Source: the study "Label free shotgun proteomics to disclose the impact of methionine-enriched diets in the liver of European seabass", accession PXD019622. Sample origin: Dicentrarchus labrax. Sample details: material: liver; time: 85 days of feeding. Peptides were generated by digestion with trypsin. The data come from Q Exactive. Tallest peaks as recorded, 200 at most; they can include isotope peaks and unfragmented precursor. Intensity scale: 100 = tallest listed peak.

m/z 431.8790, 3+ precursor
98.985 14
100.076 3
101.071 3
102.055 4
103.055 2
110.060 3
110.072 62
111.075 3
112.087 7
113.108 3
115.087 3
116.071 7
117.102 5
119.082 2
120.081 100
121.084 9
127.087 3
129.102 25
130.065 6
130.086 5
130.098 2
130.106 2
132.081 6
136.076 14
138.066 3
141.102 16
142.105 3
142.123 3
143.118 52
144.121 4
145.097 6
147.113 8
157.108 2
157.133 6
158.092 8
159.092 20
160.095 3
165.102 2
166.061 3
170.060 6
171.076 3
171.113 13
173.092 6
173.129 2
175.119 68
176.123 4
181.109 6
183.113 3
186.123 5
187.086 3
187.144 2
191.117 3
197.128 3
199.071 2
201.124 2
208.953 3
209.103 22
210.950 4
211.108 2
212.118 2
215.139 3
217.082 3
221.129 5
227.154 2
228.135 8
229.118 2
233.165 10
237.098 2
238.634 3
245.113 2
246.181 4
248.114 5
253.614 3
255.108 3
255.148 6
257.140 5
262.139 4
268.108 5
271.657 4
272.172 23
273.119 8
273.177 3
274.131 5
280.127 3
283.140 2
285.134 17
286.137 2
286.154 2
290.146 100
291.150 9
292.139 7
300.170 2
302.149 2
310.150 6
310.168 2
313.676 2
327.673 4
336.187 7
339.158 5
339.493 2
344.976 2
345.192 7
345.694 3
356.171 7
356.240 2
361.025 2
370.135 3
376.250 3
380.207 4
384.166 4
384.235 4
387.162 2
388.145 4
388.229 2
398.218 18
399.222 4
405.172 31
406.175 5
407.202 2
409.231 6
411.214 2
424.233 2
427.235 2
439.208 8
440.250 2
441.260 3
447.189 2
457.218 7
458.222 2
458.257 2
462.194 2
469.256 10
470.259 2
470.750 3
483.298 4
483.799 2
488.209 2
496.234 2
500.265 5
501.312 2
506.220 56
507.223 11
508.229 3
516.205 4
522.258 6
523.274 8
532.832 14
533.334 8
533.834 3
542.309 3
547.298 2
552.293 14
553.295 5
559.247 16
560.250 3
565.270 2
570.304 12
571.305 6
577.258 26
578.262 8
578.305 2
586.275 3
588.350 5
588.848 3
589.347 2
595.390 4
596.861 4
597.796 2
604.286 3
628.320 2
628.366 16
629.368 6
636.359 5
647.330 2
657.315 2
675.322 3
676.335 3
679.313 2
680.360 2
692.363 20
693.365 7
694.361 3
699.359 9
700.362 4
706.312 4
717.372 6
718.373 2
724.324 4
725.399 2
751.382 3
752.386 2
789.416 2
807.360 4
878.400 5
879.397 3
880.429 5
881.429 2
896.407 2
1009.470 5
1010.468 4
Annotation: 175.119 (y1 +R); 290.146 (y2 +D); 405.172 (y3 +D); 506.220 (y4 +T); 253.614 (y4^2); 577.258 (y5 +A); 724.324 (y6 +F); 896.407 (y8 +AT); 398.218 (b3 +LFH); 469.256 (b4 +A); 570.304 (b5 +T); 717.372 (b6 +F); 157.108 (y1-18); 158.092 (y1-17); 273.119 (y2-17); 387.162 (y3-18); 388.145 (y3-17); 488.209 (y4-18); 559.247 (y5-18); 280.127 (y5-18^2); 706.312 (y6-18); 807.360 (y7-18); 878.400 (y8-18); 380.207 (b3-18); 552.293 (b5-18); 699.359 (b6-18); 233.165 (a2); 441.260 (a4); 542.309 (a5); 145.097 (internal AT-28); 173.092 (internal AT); 181.109 (internal HA-28); 199.071 (internal TD-18); 209.103 (internal HA); 217.082 (internal TD); 257.140 (internal FH-28); 285.134 (internal FH); 292.139 (internal HAT-18); 310.150 (internal HAT); 356.171 (internal FHA); 457.218 (internal FHAT); 110.072 (H immonium); 112.087 (R-17 immonium); 120.081 (F immonium); 111.075 (H immonium iso1); 121.084 (F immonium iso1); 176.123 (y1 iso1); 286.137 (internal FH iso1); 291.150 (y2 iso1); 399.222 (b3 iso1); 406.175 (y3 iso1); 458.222 (internal FHAT iso1); 470.259 (b4 iso1); 507.223 (y4 iso1); 508.229 (y4 iso2); 553.295 (b5-18 iso1); 560.250 (y5-18 iso1); 571.305 (b5 iso1); 578.262 (y5 iso1); 700.362 (b6-18 iso1); 718.373 (b6 iso1); 879.397 (y8-18 iso1)
First choice: LFHATFATDDR, probability 99%
PTMs: none
Molecular formula: C58H84N16O18
Precursor error: +0.2 ppm
Intensity explained: 54%
Bond coverage: 8 of 10
Taxon: Dicentrarchus labrax
Neutral mass: 1292.615 Da